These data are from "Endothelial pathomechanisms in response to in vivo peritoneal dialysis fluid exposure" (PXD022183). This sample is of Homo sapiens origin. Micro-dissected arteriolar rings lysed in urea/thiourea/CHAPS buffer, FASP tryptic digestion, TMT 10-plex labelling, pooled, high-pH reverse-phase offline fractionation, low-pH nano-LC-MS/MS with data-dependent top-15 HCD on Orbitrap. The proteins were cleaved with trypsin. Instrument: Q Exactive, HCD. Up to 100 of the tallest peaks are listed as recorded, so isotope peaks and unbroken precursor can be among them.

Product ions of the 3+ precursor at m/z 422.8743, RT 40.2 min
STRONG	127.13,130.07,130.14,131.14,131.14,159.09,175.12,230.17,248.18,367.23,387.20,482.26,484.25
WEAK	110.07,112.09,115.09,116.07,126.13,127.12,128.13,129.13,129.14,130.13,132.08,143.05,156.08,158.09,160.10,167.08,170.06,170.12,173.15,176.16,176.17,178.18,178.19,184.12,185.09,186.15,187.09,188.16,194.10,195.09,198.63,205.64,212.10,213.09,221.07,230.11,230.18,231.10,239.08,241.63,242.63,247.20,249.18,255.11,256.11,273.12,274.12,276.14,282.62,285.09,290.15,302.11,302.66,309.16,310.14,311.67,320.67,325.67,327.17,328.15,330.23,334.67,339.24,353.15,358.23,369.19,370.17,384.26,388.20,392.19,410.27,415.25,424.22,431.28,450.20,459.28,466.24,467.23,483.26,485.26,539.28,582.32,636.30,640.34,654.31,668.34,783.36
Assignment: (tmt)-HDWDPPDR (prob. 99%)
PTMs: a TMT 6/10/11-plex tag on the N-terminus
Molecular formula: C53[13C]4H80N15[15N]O17
Explained intensity: 70%
Bond coverage: 7 of 7
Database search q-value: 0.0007
Source protein: Sorbin and SH3 domain-containing protein 2 (SORBS2, O94875)
Protein positions: 191-198
Observed mass: 1265.601 Da
Ion assignments: immonium H = 110.07, immonium R-NH3 = 112.09, reporter ion = 126.13, reporter ion = 127.12, reporter ion = 127.13, reporter ion = 128.13, reporter ion = 129.13, reporter ion = 129.14, reporter ion = 130.13, reporter ion = 130.14, reporter ion = 131.14, reporter ion = 131.14, y1-NH3 = 158.09, immonium W = 159.09, immonium W isotope = 160.10, y1 = 175.12, b1^2+ = 184.12, int. DP-CO = 185.09, y3^2+ = 194.10, int. DP = 213.09, tag ion = 230.17, b2^2+ = 241.63, y4^2+ = 242.63, y2-NH3 = 273.12, int. DW-CO = 274.12, y2 = 290.15, int. DW = 302.11, int. DPP = 310.14, b3-H2O^2+ = 325.67, b3^2+ = 334.67, a1 = 339.24, b1 = 367.23, y3-H2O = 369.19, y3-NH3 = 370.17, y3 = 387.20, y3 isotope = 388.20, b4^2+ = 392.19, y4-H2O = 466.24, y4-NH3 = 467.23, b2 = 482.26, b2 isotope = 483.26, y4 = 484.25, y4 isotope = 485.26, a3 = 640.34, b3 = 668.34, b4 = 783.36